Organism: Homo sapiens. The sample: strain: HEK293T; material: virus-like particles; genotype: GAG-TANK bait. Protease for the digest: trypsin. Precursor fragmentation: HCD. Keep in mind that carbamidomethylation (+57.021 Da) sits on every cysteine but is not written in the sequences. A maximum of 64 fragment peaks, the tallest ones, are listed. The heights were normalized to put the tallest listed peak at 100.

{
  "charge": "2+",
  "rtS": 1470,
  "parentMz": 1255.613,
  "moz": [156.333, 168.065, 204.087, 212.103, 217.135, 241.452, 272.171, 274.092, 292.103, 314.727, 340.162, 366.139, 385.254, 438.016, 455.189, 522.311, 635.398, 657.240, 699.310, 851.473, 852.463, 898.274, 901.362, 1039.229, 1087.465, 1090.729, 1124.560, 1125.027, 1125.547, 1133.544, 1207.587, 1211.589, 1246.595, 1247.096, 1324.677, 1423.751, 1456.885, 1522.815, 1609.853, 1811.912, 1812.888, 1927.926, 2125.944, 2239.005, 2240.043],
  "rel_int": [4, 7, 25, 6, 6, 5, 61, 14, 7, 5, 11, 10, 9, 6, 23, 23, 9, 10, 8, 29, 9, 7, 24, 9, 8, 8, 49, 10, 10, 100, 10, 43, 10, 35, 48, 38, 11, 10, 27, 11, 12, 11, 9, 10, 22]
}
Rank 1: PFPNQDSDSVVLSGTDSELHIPR
Match confidence: near certain, 99%
Modified residues: none | Elemental formula: C108H168N30O39 | Monoisotopic mass: 2509.2085 Da | Share of listed intensity explained: 75% | Bond coverage: 13 of 22 | From protein: TRAF family member-associated NF-kappa-B activator (TANK, Q92844) | Position in protein: 372-394 | Taxon: Homo sapiens | Residues the ladder does not order: P1-F2, P3-D6, S7-D8, G14-D16, S17-E18, P22-R23
Peak labels:
y21 2+	1133.544
y2	272.171
y10	1124.560
y12	1324.677
y11	1211.589
y13	1423.751
precursor-NH3 2+	1247.096
y7	851.473
y15	1609.853
b8	901.362
int PNQD	455.189
y4	522.311
y17	1811.912
int PNQ	340.162
int PNQDSD	657.240
y14	1522.815
precursor-H2O 2+	1246.595
y21-NH3 2+	1125.027
y3	385.254
y5	635.398
b20	2125.944
b10	1087.465
b6	699.310
a2	217.135
int PN	212.103